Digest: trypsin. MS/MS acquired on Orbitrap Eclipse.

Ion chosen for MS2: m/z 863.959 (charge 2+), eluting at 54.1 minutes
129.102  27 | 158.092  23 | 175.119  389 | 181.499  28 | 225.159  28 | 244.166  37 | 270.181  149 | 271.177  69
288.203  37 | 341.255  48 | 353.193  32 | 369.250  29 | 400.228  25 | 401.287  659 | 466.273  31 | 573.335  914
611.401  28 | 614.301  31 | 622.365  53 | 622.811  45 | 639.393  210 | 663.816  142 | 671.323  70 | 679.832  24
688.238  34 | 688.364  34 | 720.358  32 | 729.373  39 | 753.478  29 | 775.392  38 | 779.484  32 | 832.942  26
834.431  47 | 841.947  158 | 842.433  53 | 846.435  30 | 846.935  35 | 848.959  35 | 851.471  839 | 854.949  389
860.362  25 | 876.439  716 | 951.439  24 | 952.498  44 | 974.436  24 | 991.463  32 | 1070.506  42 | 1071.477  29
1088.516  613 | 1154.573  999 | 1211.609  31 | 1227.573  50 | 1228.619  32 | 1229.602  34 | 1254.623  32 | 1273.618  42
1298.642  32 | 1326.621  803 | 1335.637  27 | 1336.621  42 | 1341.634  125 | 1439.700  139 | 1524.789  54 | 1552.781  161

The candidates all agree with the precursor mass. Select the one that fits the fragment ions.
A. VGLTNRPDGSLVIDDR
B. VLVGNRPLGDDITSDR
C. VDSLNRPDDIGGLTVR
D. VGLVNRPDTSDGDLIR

Best fit: D

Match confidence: very strong, 99%
Matched peaks: 129.102 -> a2 | 158.092 -> y1-NH3 | 175.119 -> y1 | 270.181 -> b3 | 271.177 -> y2-NH3 | 288.203 -> y2 | 341.255 -> a4 | 369.250 -> b4 | 401.287 -> y3 | 466.273 -> b5-NH3 | 573.335 -> y5 | 611.401 -> a6 | 614.301 -> y11-NH3^2+ | 622.365 -> b6-NH3 | 622.811 -> y11^2+ | 639.393 -> b6 | 663.816 -> b13^2+ | 671.323 -> y6-NH3 | 679.832 -> y12^2+ | 688.364 -> y6 | 720.358 -> b14^2+ | 729.373 -> y13^2+ | 775.392 -> y7 | 834.431 -> b8-NH3 | 851.471 -> b8 | 854.949 -> precursor-H2O^2+ | 876.439 -> y8 | 974.436 -> y9-NH3 | 991.463 -> y9 | 1070.506 -> y10-H2O | 1071.477 -> y10-NH3 | 1088.516 -> y10 | 1154.573 -> b11 | 1211.609 -> b12 | 1227.573 -> y11-NH3 | 1326.621 -> b13 | 1341.634 -> y12-NH3 | 1439.700 -> b14 | 1524.789 -> a15 | 1552.781 -> b15